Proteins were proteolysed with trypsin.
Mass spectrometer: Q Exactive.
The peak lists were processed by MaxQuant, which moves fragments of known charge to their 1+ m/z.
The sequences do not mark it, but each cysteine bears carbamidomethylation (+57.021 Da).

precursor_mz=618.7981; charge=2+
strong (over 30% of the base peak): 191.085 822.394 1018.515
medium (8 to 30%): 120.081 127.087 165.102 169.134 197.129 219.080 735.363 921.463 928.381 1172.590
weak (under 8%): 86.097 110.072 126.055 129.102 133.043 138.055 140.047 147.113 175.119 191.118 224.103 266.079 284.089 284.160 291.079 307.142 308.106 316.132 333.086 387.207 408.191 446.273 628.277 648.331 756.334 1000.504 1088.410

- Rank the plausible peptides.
  M(ox)APVSSSDSALR (prob. 0.99)

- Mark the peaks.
  86.097 is imm L/I, 169.134 is internal-PV-CO, 175.119 is y1+, 191.085 is a2+, 197.129 is internal-PV, 219.080 is b2+, 284.160 is internal-PVS, 316.132 is b3+, 446.273 is y4+, 648.331 is y6+, 735.363 is y7+, 822.394 is y8+, 921.463 is y9+, 1000.504 is y10-H2O+, 1018.515 is y10+

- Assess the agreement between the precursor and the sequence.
  theoretical_mz=618.7981; error=0.0 ppm.

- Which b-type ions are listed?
  b2 and b3.

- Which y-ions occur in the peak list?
  y1, y4, y6, y7, y8, y9 and y10.